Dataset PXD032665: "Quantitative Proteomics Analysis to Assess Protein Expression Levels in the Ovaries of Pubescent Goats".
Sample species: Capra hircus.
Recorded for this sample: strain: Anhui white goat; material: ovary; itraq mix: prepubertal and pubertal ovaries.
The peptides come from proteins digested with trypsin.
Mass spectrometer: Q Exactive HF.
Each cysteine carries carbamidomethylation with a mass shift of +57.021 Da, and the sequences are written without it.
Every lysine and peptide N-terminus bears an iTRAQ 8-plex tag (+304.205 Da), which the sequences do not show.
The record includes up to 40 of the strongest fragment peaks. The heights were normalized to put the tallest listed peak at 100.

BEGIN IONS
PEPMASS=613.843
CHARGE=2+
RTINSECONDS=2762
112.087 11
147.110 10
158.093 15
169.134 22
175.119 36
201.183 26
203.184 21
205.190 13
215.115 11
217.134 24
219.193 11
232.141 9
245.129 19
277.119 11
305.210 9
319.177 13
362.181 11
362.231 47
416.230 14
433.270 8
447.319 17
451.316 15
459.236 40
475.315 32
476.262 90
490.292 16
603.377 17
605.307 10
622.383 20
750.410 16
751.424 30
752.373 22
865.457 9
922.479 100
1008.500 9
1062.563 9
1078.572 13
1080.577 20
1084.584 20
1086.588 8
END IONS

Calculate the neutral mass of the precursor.
A neutral mass of 1225.671 Da follows from (m/z − 1.00728) × 2.

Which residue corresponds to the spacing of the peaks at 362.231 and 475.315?
Difference 113.084, in line with leucine or isoleucine (L/I) (residue mass 113.084).

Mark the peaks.
112.087 imm(R-NH3), 158.093 y1-NH3, 175.119 y1, 215.115 y2-NH3, 217.134 internal PF-CO, 232.141 y2, 245.129 internal PF, 277.119 internal FE, 305.210 whole tag, 362.181 y3-NH3, 362.231 b1, 447.319 a2, 459.236 y4-NH3, 475.315 b2, 476.262 y4, 605.307 y5, 622.383 b3, 751.424 b4, 752.373 y6, 865.457 y7

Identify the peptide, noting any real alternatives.
GIFEPFGR (99%)

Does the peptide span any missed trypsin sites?
Zero missed sites.

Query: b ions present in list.
b1, b2, b3 and b4.

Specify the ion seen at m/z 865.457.
At m/z 865.457: y7, corresponding to the last 7 residues (IFEPFGR), charge 1+.